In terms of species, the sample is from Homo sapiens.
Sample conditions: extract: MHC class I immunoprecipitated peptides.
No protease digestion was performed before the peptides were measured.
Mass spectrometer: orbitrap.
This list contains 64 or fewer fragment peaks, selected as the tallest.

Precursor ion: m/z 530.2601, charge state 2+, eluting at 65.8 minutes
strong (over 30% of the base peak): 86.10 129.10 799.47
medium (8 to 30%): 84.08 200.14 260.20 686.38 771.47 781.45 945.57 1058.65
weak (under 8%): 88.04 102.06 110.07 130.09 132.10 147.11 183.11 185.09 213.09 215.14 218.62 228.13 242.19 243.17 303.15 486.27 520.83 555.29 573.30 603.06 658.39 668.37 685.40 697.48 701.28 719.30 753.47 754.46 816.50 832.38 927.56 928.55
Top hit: NLIEETGHF (very likely, 90%)
Molecular formula: C47H70N12O16; Bond coverage: 3 of 8; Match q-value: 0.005
Peak identities:
imm(L/I) 86.10
imm(E) 102.06
imm(H) 110.07
a2 200.14
b2 228.13
y2 303.15
y6-H2O 701.28
y6 719.30
y7 832.38